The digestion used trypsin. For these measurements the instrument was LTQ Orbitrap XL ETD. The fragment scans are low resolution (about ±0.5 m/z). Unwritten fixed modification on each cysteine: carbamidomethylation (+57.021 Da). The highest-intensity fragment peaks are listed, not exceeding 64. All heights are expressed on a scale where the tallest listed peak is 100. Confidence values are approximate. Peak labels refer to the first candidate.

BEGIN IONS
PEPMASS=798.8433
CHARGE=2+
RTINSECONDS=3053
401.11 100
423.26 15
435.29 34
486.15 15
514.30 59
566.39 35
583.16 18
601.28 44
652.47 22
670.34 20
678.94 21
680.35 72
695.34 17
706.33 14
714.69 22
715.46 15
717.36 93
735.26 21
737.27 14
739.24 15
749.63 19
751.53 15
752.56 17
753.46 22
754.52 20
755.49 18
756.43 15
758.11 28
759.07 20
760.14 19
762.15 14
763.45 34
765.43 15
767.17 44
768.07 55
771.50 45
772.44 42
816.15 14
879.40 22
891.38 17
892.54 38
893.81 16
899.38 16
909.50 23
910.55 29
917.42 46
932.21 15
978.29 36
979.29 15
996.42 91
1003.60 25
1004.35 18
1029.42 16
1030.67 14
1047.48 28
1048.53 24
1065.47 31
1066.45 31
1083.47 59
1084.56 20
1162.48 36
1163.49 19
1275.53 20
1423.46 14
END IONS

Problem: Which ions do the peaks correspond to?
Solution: 401.11 -> b3+, 435.29 -> y3+, 486.15 -> a4+, 514.30 -> b4+, 566.39 -> y4+, 601.28 -> b5+, 678.94 -> y11++, 680.35 -> y5+, 899.38 -> b8-H2O+, 909.50 -> y7+, 917.42 -> b8+, 996.42 -> y8+, 1083.47 -> y9+, 1084.56 -> y9+ 13C, 1162.48 -> b10+, 1163.49 -> b10+ 13C, 1275.53 -> b11+

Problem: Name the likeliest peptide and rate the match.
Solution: [-17.0265]-QECLSSQTNMLM[+15.9949]R, 98%

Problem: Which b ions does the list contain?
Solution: b3, b4, b5, b8, b10 and b11.

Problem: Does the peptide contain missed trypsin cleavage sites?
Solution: No missed sites.

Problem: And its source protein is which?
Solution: NIPSNAP domain-containing protein (C3747_76g208, A0A2V2WPA4), residues 97 to 109 (not unique: other genes encoding it, 2).

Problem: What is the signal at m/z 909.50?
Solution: At m/z 909.50: y7+, corresponding to the last 7 residues (QTNMLMR), charge 1+.